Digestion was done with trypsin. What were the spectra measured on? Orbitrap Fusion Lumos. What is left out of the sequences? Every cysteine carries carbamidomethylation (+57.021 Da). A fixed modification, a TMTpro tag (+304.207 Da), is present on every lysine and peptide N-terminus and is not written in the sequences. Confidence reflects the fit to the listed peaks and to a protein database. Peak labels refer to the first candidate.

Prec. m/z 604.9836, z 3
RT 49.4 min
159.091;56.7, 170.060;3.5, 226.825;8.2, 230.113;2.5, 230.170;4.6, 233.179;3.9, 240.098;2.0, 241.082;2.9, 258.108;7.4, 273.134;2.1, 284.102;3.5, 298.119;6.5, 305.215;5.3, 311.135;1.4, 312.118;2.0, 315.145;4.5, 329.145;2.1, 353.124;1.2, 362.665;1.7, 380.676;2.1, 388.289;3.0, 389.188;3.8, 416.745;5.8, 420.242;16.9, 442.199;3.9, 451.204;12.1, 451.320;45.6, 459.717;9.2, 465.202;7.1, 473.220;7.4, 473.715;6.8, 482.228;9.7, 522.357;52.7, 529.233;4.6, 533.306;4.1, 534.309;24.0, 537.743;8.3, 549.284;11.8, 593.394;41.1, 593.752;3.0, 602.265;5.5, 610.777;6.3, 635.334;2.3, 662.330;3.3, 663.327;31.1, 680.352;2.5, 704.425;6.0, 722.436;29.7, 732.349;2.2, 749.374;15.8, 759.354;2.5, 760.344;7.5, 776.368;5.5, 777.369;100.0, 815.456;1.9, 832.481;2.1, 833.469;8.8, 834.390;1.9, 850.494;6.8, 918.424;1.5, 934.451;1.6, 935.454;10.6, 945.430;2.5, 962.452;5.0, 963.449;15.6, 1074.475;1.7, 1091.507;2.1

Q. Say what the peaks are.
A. y1 +K at 451.320, y2 +A at 522.357, y3 +A at 593.394, y4 +E at 722.436, y5 +Q at 850.494, b1 +D at 420.242, b2 +E at 549.284, b3 +N at 663.327, b4 +N at 777.369, b5 +W at 963.449, b6 +Q at 1091.507, y4-H2O at 704.425, y5-H2O at 832.481, y5-NH3 at 833.469, y5-H2O^2 at 416.745, b4-H2O at 759.354, b4-NH3 at 760.344, b5-H2O at 945.430, b6-NH3 at 1074.475, a3 at 635.334, a4 at 749.374, a5 at 935.454, internal QE-CO at 230.113, internal QE-H2O at 240.098, internal QE at 258.108, internal QEA-H2O at 311.135, internal WQ at 315.145, internal QEA at 329.145, imm(W) at 159.091, intact tag at 305.215

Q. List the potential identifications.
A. DENNWQEAAK (very strong)